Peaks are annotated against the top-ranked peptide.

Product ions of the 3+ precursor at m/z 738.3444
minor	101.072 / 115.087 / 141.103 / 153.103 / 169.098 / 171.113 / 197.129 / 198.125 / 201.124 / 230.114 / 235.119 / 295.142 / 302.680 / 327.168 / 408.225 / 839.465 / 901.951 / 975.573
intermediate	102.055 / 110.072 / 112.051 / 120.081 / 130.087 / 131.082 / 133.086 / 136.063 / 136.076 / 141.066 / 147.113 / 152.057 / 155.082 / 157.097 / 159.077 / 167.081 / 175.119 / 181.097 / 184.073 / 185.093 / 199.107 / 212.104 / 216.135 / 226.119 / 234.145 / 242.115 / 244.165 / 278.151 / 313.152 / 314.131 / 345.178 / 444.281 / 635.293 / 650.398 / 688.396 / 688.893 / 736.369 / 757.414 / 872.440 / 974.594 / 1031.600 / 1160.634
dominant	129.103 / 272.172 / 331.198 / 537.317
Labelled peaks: 147.11 y1 +K, 234.15 y2 +S, 331.20 y3 +P, 444.28 y4 +I, 757.41 y7 +PSE, 872.44 y8 +D, 736.37 y14^2, 901.95 y17^2 +PPH, 159.08 b2 +AS, 230.11 b3 +A, 129.10 y1-H2O, 130.09 y1-NH3, 216.14 y2-H2O, 157.10 y3-H2O^2, 141.07 b2-H2O, 212.10 b3-H2O, 313.15 b4-H3PO4, 131.08 a2, 242.12 internal-PGS, 102.06 immonium E, 110.07 immonium H
Possible peptides:
* ASAT[+79.9663]PPHPGSTEKDPSEIPSK (0.98)
Theoretical neutral mass: 2212.0049 Da
Matched intensity: 41%
Backbone bonds with an ion: 10 of 20
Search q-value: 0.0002
Protein: Uncharacterized protein (NCU00388, Q7RYS2)
Taxon: Neurospora crassa

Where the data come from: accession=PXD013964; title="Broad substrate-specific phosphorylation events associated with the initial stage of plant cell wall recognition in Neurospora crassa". Sampled organism(s): Neurospora crassa. Conditions of this sample: strain: FGSC 2489; genotype: wild type; medium: Vogel's salts, pre-grown on 2% sucrose; treatment: glucomannodextrins; dose: 2 mM; time: 2 minute; extract: IMAC phosphopeptide enrichment. Peptides were produced with trypsin as the protease. The spectra were recorded on Q Exactive.